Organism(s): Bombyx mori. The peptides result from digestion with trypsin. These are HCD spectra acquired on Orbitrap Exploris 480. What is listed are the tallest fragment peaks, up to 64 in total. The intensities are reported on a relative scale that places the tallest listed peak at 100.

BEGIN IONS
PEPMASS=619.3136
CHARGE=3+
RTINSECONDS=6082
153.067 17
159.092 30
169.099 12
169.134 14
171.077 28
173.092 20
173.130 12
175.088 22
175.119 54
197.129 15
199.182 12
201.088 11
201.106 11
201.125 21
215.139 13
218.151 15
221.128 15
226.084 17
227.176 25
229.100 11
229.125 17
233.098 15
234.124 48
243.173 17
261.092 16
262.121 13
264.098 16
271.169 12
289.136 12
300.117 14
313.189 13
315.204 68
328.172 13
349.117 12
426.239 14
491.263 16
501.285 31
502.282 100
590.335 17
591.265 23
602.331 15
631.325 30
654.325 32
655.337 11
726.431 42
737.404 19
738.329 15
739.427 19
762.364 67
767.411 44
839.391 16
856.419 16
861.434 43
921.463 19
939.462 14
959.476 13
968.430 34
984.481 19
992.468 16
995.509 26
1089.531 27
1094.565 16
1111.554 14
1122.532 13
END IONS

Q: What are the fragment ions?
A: 175.12 y1 | 289.14 y2-NH3 | 328.17 int(PMV) | 491.26 b4 | 502.28 y4 | 631.33 y5 | 654.33 b5 | 762.36 y6 | 767.41 b6 | 861.43 y7 | 992.47 y8 | 995.51 b8 | 1089.53 y9 | 1094.57 b9

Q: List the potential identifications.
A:
1. KFSQYLPMVMEPVMR - secure

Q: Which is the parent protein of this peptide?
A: TOG domain-containing protein (A0A8R2M1S6), residues 617 to 631.

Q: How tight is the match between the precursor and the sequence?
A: Since the calculated m/z is 619.3138, the error works out to -0.3 ppm.

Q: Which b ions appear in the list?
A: b4, b5, b6, b8 and b9.

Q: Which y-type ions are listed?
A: y1, y4, y5, y6, y7, y8 and y9.